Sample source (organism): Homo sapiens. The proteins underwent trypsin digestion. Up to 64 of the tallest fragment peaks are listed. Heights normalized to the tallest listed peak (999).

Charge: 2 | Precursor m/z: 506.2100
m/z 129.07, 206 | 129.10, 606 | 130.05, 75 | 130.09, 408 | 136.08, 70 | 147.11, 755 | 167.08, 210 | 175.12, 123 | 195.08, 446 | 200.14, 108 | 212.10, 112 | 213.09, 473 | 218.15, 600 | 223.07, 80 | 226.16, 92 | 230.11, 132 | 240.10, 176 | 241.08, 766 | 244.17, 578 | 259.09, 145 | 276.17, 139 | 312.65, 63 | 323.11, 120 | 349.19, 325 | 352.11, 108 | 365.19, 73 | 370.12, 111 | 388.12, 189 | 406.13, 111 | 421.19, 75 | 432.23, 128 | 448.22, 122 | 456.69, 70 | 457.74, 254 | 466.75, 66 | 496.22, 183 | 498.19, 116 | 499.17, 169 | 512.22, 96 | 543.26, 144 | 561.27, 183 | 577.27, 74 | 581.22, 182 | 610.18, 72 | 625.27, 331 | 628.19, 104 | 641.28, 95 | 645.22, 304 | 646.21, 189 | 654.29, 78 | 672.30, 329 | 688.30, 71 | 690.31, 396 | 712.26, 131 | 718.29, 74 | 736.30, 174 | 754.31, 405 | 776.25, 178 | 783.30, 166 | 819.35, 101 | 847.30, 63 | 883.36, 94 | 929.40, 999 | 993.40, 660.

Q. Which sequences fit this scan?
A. QEEEM[Oxidation]MAK
Confidence: 0.98
Alternatives: none found

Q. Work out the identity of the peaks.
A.
241.08: b2-NH3
147.11: y1
129.10: y1-H2O
218.15: y2
130.09: y1-NH3
754.31: y6
690.31: y6-CH4SO
625.27: y5
349.19: y3
645.22: b5-H2O
646.21: b5-NH3
388.12: internal EEM[Oxidation]-H2O
496.22: y4
561.27: y5-CH4SO
240.10: b2-H2O
736.30: y6-H2O
499.17: b4-NH3
230.11: a2
498.19: b4-H2O
370.12: b3-NH3
406.13: internal EEM[Oxidation]
200.14: y2-H2O
819.35: y7-CH4SO
883.36: y7
847.30: b7-H2O